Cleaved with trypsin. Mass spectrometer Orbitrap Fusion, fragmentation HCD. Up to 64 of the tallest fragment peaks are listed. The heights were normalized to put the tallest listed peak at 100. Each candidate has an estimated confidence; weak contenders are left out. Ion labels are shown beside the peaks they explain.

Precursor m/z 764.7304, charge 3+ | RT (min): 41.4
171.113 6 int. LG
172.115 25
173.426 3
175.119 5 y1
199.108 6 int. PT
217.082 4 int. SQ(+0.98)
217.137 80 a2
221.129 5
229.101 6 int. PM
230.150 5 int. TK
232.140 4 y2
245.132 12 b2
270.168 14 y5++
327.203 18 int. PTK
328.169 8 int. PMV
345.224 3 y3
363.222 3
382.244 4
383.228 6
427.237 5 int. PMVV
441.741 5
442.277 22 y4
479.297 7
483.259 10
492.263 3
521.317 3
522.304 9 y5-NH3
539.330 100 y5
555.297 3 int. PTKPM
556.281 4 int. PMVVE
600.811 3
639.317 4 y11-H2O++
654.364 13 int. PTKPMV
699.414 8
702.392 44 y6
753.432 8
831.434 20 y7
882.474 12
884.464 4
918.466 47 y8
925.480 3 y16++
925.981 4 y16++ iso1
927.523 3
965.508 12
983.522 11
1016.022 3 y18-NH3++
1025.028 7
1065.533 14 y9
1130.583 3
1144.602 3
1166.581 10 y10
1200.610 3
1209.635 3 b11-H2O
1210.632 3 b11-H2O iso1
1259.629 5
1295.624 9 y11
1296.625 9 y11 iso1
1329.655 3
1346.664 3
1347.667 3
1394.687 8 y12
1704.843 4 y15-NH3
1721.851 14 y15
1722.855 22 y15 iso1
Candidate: MIPTKPMVVETFSQ(+0.98)YPPLGR - 99%
Modified residues: deamidation on Q14
Molecular formula: C105H166N24O29S2
Calculated mass: 2291.1694 Da
Intensity explained: 77%
Bond coverage: 15 of 19
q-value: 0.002
Measured neutral mass: 2291.169 Da
Order not shown by the fragments: M1-I2, P3-T4, P6-V8